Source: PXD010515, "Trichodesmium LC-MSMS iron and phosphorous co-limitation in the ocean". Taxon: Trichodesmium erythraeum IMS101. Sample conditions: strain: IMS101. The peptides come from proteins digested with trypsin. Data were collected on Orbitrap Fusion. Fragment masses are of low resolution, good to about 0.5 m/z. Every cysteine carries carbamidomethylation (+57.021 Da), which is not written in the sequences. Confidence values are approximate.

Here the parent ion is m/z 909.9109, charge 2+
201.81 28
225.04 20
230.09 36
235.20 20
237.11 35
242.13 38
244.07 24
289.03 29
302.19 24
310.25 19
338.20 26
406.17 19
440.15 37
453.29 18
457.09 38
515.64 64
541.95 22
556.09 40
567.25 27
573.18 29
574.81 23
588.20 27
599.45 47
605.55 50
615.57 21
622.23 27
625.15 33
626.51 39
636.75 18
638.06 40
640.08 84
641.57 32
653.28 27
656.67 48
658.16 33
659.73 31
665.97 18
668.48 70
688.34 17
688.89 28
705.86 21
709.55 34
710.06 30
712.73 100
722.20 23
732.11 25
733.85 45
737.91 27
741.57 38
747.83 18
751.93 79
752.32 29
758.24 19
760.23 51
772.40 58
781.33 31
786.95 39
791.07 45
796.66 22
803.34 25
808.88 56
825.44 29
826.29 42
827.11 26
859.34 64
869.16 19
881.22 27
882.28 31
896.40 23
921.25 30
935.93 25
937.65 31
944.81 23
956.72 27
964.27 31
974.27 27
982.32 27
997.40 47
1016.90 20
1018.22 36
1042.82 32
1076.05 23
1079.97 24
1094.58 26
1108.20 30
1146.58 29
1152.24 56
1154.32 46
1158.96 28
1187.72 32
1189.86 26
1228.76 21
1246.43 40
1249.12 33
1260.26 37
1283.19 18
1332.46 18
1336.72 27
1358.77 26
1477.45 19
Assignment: LGGDTETYTDKEGNYR - probable
Formula: C76H115N21O31
Mass error: +0.3 ppm
Bond coverage: 7 of 15
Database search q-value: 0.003
Observed mass: 1817.807 Da
Residues whose order the peaks leave open: L1-G3, D4-T5, T7-Y8, D10-K11, E12-N14, Y15-R16
Labelled peaks: y2 +YR 338.20; y5 +EGN 638.06; y7 +DK 881.22; y8 +T 982.32; y10 +TY 1246.43; y11++ +E 688.34; y13++ +DT 796.66; b6 573.18